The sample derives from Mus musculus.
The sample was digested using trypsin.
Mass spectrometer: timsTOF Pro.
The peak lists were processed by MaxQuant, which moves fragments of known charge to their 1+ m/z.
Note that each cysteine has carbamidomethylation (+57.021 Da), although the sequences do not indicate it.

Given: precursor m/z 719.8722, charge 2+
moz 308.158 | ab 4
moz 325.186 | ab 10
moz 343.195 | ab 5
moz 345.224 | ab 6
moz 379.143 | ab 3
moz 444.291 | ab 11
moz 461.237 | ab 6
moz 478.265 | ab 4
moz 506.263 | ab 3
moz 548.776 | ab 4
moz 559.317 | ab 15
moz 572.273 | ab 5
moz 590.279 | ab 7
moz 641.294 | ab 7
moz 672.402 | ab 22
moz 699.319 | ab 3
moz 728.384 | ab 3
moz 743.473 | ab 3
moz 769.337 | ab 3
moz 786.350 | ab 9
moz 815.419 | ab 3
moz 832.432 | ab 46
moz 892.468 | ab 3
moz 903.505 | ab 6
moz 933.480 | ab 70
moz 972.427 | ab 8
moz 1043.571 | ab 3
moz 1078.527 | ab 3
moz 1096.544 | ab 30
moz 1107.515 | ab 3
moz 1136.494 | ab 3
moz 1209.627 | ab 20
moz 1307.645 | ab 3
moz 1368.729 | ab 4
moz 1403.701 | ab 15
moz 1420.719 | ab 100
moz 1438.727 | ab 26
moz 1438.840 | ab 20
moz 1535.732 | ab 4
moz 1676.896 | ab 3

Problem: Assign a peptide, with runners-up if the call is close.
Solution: QTLYTCLDVGLR
Est. probability: 99%

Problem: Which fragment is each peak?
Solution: 325.186 is b(3)-H2O; 343.195 is b(3); 345.224 is y(3); 444.291 is y(4); 478.265 is a(4); 506.263 is b(4); 548.776 is y(9)²⁺; 559.317 is y(5); 590.279 is b(5)-NH3; 672.402 is y(6); 832.432 is y(7); 933.480 is y(8); 1078.527 is y(9)-H2O; 1096.544 is y(9); 1209.627 is y(10); 1438.727 is precursor

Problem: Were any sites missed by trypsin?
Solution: None were missed.